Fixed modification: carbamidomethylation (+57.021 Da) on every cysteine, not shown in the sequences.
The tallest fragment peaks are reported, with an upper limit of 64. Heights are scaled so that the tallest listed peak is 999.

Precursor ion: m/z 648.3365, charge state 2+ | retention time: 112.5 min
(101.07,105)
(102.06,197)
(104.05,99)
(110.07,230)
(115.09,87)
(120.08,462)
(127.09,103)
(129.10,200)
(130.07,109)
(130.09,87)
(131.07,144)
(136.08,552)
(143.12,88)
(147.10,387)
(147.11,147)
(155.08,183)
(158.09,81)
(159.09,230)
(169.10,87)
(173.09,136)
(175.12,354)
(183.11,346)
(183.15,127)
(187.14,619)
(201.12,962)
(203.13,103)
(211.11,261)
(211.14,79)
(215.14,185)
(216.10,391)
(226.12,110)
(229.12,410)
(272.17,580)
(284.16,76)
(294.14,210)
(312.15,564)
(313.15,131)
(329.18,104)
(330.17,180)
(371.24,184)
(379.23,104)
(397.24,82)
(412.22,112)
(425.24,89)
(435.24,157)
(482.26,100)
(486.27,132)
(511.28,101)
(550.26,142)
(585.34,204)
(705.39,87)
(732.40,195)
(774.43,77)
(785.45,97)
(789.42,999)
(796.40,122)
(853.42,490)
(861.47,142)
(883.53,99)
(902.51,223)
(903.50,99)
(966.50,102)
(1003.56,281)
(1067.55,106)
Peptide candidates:
1. EVTLGFVDLM[Oxidation]R	high, 99%
Formula: C57H94N14O18S; Error: -0.5 ppm; Cleavages seen: 7 of 10; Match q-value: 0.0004; Source protein: Ribulose bisphosphate carboxylase large chain (rbcL, P00877); Organism: Chlamydomonas reinhardtii; Neutral mass: 1294.658 Da; Stretches of unproven order: E1-V2, F6-V7, L9-M10
Peak labels: a1 (102.06), imm(M) (104.05), imm(F) (120.08), y1-NH3 (158.09), y1 (175.12), a2 (201.12), b2-H2O (211.11), b2 (229.12), b3-H2O (312.15), b3 (330.17), y3-CH4SO (371.24), b4-H2O (425.24), y3 (435.24), b5-H2O (482.26), y4-CH4SO (486.27), y4 (550.26), y5-CH4SO (585.34), y6-CH4SO (732.40), y7-CH4SO (789.42), y6 (796.40), y7 (853.42), y8-CH4SO (902.51), y8 (966.50), y9-CH4SO (1003.56), y9 (1067.55)

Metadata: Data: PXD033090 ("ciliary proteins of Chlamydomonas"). Source organism: Chlamydomonas reinhardtii. The study asks how different transition zone proteins control the protein composition of cilia in Chlamydomonas reinhardtii. Cilia were isolated from wild type and three transition zone mutants (tctn1, cep290, nphp4) and profiled by label-free proteomics. The sample: strain: 21gr (CC-1690, mt+); genotype: wild type; material: cilia. The proteins had been digested by trypsin. Setup: Q Exactive HF, HCD.